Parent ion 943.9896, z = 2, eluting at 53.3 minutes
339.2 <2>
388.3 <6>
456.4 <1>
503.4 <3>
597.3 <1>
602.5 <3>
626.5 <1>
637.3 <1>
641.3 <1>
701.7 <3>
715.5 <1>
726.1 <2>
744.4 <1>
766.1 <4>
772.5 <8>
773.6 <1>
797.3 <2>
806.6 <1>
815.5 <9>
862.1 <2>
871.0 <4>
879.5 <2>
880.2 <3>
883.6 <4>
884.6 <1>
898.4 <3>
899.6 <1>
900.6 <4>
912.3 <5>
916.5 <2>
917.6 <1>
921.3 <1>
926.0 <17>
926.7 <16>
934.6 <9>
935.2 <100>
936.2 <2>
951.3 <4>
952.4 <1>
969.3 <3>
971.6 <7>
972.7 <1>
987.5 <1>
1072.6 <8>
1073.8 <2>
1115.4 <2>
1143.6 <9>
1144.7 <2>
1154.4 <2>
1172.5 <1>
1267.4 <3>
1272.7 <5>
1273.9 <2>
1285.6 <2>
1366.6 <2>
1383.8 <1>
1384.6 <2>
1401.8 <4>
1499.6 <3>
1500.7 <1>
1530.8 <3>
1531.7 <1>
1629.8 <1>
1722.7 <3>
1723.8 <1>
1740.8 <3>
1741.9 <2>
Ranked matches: {"EQVEEEATAQGIVDKIK": 0.99}
Modifications: none | Monoisotopic mass: 1885.9633 Da | Share of listed intensity explained: 71% | Measured neutral mass: 1885.965 Da
Ion assignments:
y3	388.3
y4	503.4
y5	602.5
y13++	701.7
y6	715.5
y14++	766.1
y7	772.5
y7 isotope	773.6
b7-H2O	797.3
y15++ or b7	815.5
y8-NH3	883.6
y8-NH3 isotope	884.6
b8-H2O	898.4
b8-H2O isotope	899.6
y8	900.6
b8	916.5
b8 isotope	917.6
p-H2O++	935.2
b9-H2O	969.3
y9	971.6
y9 isotope	972.7
b9	987.5
y10	1072.6
y10 isotope	1073.8
y11	1143.6
y11 isotope	1144.7
b11-H2O	1154.4
b11	1172.5
y12	1272.7
y12 isotope	1273.9
b12	1285.6
b13	1384.6
y13	1401.8
b14	1499.6
b14 isotope	1500.7
y14	1530.8
y14 isotope	1531.7
b16-H2O	1722.7

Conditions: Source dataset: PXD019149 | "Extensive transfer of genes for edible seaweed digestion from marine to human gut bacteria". Sample: Bacteroides thetaiotaomicron. Bacteroides thetaiotaomicron strain 3731 was grown on seaweed-derived carrageenan or galactose as the sole carbon source, in triplicate. Soluble, secreted and membrane proteomes were enriched and analysed by LC-MS/MS to find proteins used in seaweed polysaccharide degradation. Sample conditions: strain: 3731. Digestion was done with trypsin. Instrument: LTQ Orbitrap Classic; fragmentation: CID. Low-resolution MS/MS; allow 0.5 m/z on fragment masses.